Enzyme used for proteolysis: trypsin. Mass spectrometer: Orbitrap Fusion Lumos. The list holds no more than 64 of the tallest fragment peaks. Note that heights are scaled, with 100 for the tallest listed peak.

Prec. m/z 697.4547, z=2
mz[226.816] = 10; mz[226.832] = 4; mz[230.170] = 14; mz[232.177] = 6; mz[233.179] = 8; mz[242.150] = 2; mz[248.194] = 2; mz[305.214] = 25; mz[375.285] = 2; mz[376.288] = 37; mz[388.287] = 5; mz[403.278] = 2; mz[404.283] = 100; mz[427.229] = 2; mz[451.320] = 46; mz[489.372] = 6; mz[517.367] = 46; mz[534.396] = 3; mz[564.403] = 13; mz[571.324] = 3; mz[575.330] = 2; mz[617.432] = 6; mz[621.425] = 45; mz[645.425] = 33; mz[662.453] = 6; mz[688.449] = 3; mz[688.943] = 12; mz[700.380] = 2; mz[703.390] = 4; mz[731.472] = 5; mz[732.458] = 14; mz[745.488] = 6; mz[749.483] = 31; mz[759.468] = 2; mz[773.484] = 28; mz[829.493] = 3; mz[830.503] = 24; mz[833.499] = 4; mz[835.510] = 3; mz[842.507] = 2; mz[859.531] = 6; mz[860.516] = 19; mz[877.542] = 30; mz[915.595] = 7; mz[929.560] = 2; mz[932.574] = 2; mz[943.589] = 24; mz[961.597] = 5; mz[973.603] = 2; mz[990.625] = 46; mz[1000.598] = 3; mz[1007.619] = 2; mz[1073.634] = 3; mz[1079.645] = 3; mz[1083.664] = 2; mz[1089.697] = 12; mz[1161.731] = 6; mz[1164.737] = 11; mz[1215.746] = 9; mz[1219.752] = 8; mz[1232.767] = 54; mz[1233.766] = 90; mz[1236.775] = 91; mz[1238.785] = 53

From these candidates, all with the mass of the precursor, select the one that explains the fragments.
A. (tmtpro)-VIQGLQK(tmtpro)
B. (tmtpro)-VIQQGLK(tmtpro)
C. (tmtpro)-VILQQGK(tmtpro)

The peptide is (tmtpro)-VIQQGLK(tmtpro) (B). Tally of matched b and y ions: 8 for A, 12 for B and 6 for C.

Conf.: secure
Annotated peaks: 242.150 (int(IQ)) | 305.214 (intact tag) | 376.288 (a1) | 404.283 (b1) | 427.229 (int(IQQG)) | 451.320 (y1) | 489.372 (a2) | 517.367 (b2) | 564.403 (y2) | 617.432 (a3) | 621.425 (y3) | 645.425 (b3) | 688.449 (precursor-H2O^2) | 688.943 (precursor-NH3^2) | 731.472 (y4-H2O) | 732.458 (y4-NH3) | 745.488 (a4) | 749.483 (y4) | 773.484 (b4) | 830.503 (b5) | 860.516 (y5-NH3) | 877.542 (y5) | 915.595 (a6) | 943.589 (b6) | 973.603 (y6-NH3) | 990.625 (y6)